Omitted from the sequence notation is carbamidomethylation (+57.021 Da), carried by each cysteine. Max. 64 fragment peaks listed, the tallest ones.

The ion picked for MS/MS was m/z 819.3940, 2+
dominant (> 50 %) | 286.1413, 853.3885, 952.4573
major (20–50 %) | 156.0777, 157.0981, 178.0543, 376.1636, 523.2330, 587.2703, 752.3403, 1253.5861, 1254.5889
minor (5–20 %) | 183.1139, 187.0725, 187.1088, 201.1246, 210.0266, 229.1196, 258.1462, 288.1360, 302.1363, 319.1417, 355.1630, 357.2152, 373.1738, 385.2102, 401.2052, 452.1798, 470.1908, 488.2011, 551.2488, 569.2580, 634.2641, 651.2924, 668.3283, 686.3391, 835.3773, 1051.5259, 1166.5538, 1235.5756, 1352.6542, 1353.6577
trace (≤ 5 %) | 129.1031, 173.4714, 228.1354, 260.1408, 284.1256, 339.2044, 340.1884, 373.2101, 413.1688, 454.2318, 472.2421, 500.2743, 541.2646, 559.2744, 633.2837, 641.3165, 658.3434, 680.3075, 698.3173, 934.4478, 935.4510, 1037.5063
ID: VGEVSDVVTTQFGYH (confidence 0.99)
PTMs: none
Molecular formula: C73H108N18O25
Error: +0.1 ppm
Cleavages seen: 13 of 14
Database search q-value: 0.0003
Taxon: Kuenenia stuttgartiensis
Peptide ends: one end was not made by the enzyme
Order not shown by the fragments: V1-G2
Ions assigned: 156.0777 [y1], 319.1417 [y2], 376.1636 [y3], 523.2330 [y4], 651.2924 [y5], 752.3403 [y6], 853.3885 [y7], 952.4573 [y8], 1051.5259 [y9], 1166.5538 [y10], 1253.5861 [y11], 1352.6542 [y12], 157.0981 [b2], 286.1413 [b3], 385.2102 [b4], 472.2421 [b5], 587.2703 [b6], 686.3391 [b7], 634.2641 [y5-NH3], 835.3773 [y7-H2O], 934.4478 [y8-H2O], 1235.5756 [y11-H2O], 454.2318 [b5-H2O], 569.2580 [b6-H2O], 668.3283 [b7-H2O], 129.1031 [a2], 258.1462 [a3], 357.2152 [a4], 559.2744 [a6], 658.3434 [a7], 183.1139 [VT-H2O internal], 187.0725 [GE internal], 187.1088 [VS internal], 201.1246 [VT internal], 229.1196 [EV internal], 284.1256 [VSD-H2O internal], 302.1363 [VSD internal], 373.1738 [GEVS internal], 401.2052 [VSDV internal], 935.4510 [y8-H2O isotope], 1254.5889 [y11 isotope], 1353.6577 [y12 isotope]

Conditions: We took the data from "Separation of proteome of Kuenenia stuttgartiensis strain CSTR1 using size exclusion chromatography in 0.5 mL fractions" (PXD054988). Source organism: Candidatus Kuenenia stuttgartensis. Sample details: run type: fraction series; strain: CSTR1; material: cell extract; extract: size exclusion fraction F18 (0.5 mL); fraction: F18. The enzyme used for digestion was trypsin. Instrument used: Orbitrap Fusion. Fragmentation used: HCD.